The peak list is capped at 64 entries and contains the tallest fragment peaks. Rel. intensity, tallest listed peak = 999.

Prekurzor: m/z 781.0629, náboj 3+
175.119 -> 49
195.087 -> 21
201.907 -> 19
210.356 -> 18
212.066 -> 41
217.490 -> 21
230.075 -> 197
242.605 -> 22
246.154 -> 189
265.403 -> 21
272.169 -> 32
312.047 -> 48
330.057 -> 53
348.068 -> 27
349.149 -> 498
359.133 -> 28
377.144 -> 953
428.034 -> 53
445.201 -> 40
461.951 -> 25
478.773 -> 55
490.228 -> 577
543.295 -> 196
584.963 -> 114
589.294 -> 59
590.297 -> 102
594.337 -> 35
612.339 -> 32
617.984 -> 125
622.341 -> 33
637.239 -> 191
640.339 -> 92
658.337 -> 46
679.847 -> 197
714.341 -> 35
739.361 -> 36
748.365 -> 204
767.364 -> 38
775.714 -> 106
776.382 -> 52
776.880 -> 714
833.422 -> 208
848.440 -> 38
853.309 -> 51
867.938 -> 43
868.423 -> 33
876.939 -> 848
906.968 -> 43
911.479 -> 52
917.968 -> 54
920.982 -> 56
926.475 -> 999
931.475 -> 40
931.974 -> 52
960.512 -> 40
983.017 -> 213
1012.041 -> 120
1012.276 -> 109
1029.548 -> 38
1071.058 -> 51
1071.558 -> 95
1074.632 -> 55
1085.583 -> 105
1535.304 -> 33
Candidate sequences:
1. [Formyl]-SNFIVSIGHGTDEGLFPRNPR: 90%
Modified residues: formylation on the N-terminus
From protein: Putative NADH dehydrogenase/NAD(P)H nitroreductase CCNA_00059 (CCNA_00059, B8GXF0)
Protein positions: 165-185
Species: Caulobacter vibrioides
Measured neutral mass: 2340.167 Da
Order not shown by the fragments: S1-N2, G10-D12, G14-N19
Fragment matches:
175.119 -> 49 "y1"
195.087 -> 21 "internal GH"
201.907 -> 19 "?"
210.356 -> 18 "?"
212.066 -> 41 "b2-H2O"
217.490 -> 21 "?"
230.075 -> 197 "b2"
242.605 -> 22 "?"
246.154 -> 189 "?"
265.403 -> 21 "?"
272.169 -> 32 "y2"
312.047 -> 48 "?"
330.057 -> 53 "?"
348.068 -> 27 "?"
349.149 -> 498 "a3"
359.133 -> 28 "b3-H2O"
377.144 -> 953 "b3"
428.034 -> 53 "?"
445.201 -> 40 "?"
461.951 -> 25 "?"
478.773 -> 55 "y8 2+"
490.228 -> 577 "b4"
543.295 -> 196 "y9 2+"
584.963 -> 114 "?"
589.294 -> 59 "b5"
590.297 -> 102 "?"
594.337 -> 35 "?"
612.339 -> 32 "?"
617.984 -> 125 "?"
622.341 -> 33 "y5-NH3"
637.239 -> 191 "?"
640.339 -> 92 "?"
658.337 -> 46 "?"
679.847 -> 197 "y12 2+"
714.341 -> 35 "?"
739.361 -> 36 "y13-H2O 2+"
748.365 -> 204 "y13 2+"
767.364 -> 38 "?"
775.714 -> 106 "?"
776.382 -> 52 "?"
776.880 -> 714 "y14 2+"
833.422 -> 208 "y15 2+"
848.440 -> 38 "?"
853.309 -> 51 "?"
867.938 -> 43 "y16-H2O 2+"
868.423 -> 33 "y16-NH3 2+"
876.939 -> 848 "y16 2+"
906.968 -> 43 "?"
911.479 -> 52 "?"
917.968 -> 54 "y17-NH3 2+"
920.982 -> 56 "?"
926.475 -> 999 "y17 2+"
931.475 -> 40 "?"
931.974 -> 52 "?"
960.512 -> 40 "?"
983.017 -> 213 "y18 2+"
1012.041 -> 120 "?"
1012.276 -> 109 "?"
1029.548 -> 38 "?"
1071.058 -> 51 "?"
1071.558 -> 95 "?"
1074.632 -> 55 "?"
1085.583 -> 105 "y9"
1535.304 -> 33 "?"

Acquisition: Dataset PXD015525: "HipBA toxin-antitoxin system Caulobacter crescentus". The sample under study is from Caulobacter vibrioides NA1000. Sample details: strain: NA1000; material: cells; genotype: wild type; time: exponential phase; medium: PYE; extract: SCX fraction, IMAC phosphopeptide enrichment. Digestion enzyme: trypsin. Note that the data were acquired on Q Exactive with HCD fragmentation.